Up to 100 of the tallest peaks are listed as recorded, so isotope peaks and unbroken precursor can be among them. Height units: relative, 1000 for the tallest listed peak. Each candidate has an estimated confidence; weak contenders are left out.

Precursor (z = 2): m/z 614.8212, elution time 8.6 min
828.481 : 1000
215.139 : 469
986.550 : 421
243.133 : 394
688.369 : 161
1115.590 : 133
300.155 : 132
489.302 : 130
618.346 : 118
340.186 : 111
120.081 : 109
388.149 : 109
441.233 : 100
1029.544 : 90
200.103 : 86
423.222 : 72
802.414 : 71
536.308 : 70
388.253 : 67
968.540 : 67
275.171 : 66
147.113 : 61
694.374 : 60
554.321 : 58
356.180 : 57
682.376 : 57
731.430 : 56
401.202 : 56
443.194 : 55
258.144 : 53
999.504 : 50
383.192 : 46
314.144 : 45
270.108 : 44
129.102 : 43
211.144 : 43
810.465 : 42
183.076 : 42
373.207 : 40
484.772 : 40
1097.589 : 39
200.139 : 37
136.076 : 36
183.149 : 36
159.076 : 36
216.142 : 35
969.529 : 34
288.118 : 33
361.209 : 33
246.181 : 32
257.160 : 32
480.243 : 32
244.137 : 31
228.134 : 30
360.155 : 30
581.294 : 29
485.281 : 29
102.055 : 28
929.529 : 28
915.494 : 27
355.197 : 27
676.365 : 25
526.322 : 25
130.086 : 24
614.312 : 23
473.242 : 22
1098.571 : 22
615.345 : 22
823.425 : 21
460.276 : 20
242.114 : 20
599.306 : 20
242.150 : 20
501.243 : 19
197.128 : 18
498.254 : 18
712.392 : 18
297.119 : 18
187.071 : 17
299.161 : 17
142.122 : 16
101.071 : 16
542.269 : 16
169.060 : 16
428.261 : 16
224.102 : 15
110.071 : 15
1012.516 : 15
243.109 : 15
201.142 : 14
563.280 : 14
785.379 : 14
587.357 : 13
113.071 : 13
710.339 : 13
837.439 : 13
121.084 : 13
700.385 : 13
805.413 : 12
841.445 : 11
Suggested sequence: AQNLNPMVDVK
Reliability: probable
Also possible: none in contention
Modifications: none; Molecular formula: C52H89N15O17S; Matched intensity: 13%; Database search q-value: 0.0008; Observed mass: 1227.628 Da
Peak annotations: Q immonium 101.07, y1-18 129.10, y1-17 130.09, y1 147.11, b2-17 183.08, b2 200.10, y2 246.18, b3-17 297.12, b3 314.14, y3 361.21, y4 460.28, y6 688.37, y7-17 785.38, y7 802.41, y8 915.49, y9-17 1012.52, y9 1029.54

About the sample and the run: Protease for the digest: trypsin. Note that the instrument was Orbitrap Fusion Lumos.